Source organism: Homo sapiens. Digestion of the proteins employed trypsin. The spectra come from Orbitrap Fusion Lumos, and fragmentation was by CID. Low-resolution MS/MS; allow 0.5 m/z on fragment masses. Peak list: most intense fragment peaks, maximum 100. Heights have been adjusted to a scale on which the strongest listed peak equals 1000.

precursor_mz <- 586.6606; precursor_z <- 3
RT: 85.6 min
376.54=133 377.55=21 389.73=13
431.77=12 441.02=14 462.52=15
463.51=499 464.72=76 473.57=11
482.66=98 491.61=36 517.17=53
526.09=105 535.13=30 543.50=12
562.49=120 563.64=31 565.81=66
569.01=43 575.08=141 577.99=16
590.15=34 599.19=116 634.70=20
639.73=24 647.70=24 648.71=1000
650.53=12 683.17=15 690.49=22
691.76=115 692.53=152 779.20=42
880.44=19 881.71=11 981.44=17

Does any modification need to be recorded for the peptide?
Yes, namely a TMT 6/10/11-plex tag on the N-terminus and a TMT 6/10/11-plex tag on K12.

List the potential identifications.
(tmt)-GEVTYTTSQVSK(tmt)
P(correct): 0.99
Close rivals: none found

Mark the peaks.
376.54,y1
377.55,y1 13C
463.51,y2
482.66,b7-H2O++
491.61,b7++
526.09,b8-H2O++
535.13,b8++
562.49,y3
563.64,y3 13C
599.19,b9++
648.71,b10++
690.49,y4
691.76,b11++

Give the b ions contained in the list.
b7, b8, b9, b10 and b11.

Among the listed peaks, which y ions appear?
y1, y2, y3 and y4.

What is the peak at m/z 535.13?
m/z 535.13 = b8++; the first 8 residues (GEVTYTTS), charge 2+.

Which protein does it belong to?
Endoglin (ENG, P17813), residues 40 to 51.